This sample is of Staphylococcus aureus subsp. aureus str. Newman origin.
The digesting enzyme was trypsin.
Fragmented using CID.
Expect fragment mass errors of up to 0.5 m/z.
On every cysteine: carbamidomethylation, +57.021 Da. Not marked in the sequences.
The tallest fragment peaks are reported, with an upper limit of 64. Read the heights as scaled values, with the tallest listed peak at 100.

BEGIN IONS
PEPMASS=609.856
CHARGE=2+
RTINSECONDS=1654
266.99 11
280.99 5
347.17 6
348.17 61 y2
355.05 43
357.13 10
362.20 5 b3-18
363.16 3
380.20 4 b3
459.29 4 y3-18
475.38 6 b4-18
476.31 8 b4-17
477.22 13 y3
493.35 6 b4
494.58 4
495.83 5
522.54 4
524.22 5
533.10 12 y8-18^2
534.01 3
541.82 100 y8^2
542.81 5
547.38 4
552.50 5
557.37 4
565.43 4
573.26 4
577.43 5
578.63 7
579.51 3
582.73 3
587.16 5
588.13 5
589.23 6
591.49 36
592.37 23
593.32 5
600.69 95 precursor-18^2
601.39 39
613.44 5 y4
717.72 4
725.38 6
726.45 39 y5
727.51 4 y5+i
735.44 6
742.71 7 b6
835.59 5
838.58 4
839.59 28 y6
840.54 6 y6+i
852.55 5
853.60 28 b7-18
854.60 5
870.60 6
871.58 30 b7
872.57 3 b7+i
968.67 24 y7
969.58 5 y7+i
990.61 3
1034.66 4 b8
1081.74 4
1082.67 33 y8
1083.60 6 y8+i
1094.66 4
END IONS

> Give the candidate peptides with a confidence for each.
K(+8.01)NEIIK(+8.01)EYR(+10.01)
Probability: 0.99

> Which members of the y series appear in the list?
y2, y3, y4, y5, y6, y7 and y8.

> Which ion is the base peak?
m/z 541.82 = y8^2; the last 8 residues (NEIIKEYR), charge 2+.

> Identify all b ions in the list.
b3, b4, b6, b7 and b8.